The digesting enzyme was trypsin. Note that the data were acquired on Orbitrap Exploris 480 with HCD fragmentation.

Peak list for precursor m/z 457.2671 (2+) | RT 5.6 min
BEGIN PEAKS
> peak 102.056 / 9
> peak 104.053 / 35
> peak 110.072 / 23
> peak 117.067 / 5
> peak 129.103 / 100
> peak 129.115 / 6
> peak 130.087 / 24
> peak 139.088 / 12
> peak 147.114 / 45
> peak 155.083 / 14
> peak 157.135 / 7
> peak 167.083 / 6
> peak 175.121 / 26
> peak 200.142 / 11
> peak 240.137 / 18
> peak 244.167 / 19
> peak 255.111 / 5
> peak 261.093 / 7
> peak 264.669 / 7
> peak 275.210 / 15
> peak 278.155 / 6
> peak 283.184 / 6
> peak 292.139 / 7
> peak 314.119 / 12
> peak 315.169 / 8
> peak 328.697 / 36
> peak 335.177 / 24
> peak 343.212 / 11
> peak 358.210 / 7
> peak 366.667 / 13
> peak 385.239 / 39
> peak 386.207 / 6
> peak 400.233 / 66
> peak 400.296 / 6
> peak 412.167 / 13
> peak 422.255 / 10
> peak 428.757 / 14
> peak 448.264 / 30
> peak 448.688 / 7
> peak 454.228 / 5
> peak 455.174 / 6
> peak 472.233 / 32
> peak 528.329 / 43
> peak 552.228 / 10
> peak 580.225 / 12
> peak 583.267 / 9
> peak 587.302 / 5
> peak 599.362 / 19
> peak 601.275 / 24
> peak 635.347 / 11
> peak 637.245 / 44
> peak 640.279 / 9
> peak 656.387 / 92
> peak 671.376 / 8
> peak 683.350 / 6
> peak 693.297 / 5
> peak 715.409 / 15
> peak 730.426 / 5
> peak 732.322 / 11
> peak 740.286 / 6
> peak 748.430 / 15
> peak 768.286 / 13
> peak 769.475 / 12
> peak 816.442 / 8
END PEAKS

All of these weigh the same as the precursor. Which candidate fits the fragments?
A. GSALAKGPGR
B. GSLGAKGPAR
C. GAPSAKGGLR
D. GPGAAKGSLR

Answer: B (GSLGAKGPAR). Matched b and y fragment ions: 5 for A, 13 for B, 2 for C and 3 for D.

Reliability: 0.99
Fragment ions: 175.121 y(1); 343.212 y(3); 400.233 y(4); 528.329 y(5); 264.669 y(5)++; 599.362 y(6); 656.387 y(7); 328.697 y(7)++; 769.475 y(8); 385.239 y(8)++; 428.757 y(9)++; 315.169 b(4); 386.207 b(5); 240.137 b(3)-H2O; 117.067 a(2); 358.210 a(5); 448.264 precursor-H2O++; 129.115 Imm-R